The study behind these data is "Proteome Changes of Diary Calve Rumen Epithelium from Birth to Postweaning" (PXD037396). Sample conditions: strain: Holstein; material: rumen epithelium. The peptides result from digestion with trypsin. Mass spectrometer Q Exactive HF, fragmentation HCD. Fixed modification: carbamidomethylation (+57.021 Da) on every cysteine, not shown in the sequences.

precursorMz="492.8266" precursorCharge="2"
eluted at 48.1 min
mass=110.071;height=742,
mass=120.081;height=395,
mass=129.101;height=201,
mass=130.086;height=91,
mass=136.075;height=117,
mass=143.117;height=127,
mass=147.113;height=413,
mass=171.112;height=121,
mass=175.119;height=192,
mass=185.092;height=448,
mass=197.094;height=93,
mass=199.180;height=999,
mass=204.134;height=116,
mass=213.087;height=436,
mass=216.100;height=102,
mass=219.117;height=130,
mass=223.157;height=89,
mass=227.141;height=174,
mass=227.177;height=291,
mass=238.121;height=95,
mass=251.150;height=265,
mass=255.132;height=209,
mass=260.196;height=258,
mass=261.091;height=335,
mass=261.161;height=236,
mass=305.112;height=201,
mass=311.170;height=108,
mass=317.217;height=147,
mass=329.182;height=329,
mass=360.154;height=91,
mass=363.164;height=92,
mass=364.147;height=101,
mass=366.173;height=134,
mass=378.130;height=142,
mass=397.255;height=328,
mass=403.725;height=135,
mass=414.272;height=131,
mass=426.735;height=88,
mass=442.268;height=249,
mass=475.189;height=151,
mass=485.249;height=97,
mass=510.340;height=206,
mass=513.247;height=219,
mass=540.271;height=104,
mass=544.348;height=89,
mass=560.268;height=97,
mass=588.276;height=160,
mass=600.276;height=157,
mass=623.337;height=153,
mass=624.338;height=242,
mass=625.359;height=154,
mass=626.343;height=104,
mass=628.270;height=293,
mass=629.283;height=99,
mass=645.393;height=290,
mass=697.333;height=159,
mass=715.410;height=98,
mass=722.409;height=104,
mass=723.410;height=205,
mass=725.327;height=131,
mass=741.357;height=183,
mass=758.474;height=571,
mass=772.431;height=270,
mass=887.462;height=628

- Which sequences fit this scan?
  LIITNILGK (99%)

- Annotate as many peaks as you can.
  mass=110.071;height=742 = n/a,
mass=120.081;height=395 = n/a,
mass=129.101;height=201 = y1-H2O,
mass=130.086;height=91 = y1-NH3,
mass=136.075;height=117 = n/a,
mass=143.117;height=127 = n/a,
mass=147.113;height=413 = y1,
mass=171.112;height=121 = n/a,
mass=175.119;height=192 = n/a,
mass=185.092;height=448 = n/a,
mass=197.094;height=93 = n/a,
mass=199.180;height=999 = a2,
mass=204.134;height=116 = y2,
mass=213.087;height=436 = n/a,
mass=216.100;height=102 = n/a,
mass=219.117;height=130 = n/a,
mass=223.157;height=89 = n/a,
mass=227.141;height=174 = n/a,
mass=227.177;height=291 = b2,
mass=238.121;height=95 = n/a,
mass=251.150;height=265 = n/a,
mass=255.132;height=209 = n/a,
mass=260.196;height=258 = n/a,
mass=261.091;height=335 = n/a,
mass=261.161;height=236 = n/a,
mass=305.112;height=201 = n/a,
mass=311.170;height=108 = int(ITN-H2O),
mass=317.217;height=147 = y3,
mass=329.182;height=329 = int(ITN),
mass=360.154;height=91 = n/a,
mass=363.164;height=92 = n/a,
mass=364.147;height=101 = n/a,
mass=366.173;height=134 = n/a,
mass=378.130;height=142 = n/a,
mass=397.255;height=328 = n/a,
mass=403.725;height=135 = n/a,
mass=414.272;height=131 = n/a,
mass=426.735;height=88 = n/a,
mass=442.268;height=249 = int(IITN),
mass=475.189;height=151 = n/a,
mass=485.249;height=97 = n/a,
mass=510.340;height=206 = n/a,
mass=513.247;height=219 = n/a,
mass=540.271;height=104 = n/a,
mass=544.348;height=89 = y5,
mass=560.268;height=97 = n/a,
mass=588.276;height=160 = n/a,
mass=600.276;height=157 = n/a,
mass=623.337;height=153 = n/a,
mass=624.338;height=242 = n/a,
mass=625.359;height=154 = n/a,
mass=626.343;height=104 = n/a,
mass=628.270;height=293 = n/a,
mass=629.283;height=99 = n/a,
mass=645.393;height=290 = y6,
mass=697.333;height=159 = n/a,
mass=715.410;height=98 = n/a,
mass=722.409;height=104 = n/a,
mass=723.410;height=205 = n/a,
mass=725.327;height=131 = n/a,
mass=741.357;height=183 = n/a,
mass=758.474;height=571 = y7,
mass=772.431;height=270 = n/a,
mass=887.462;height=628 = n/a

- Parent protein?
  Secretoglobin family 1D member (SCGB1D, A0JNP2), residues 75 to 83.

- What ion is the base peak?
  The annotation at m/z 199.180 is a2, which stands for the first 2 residues (LI), charge 1+, minus CO.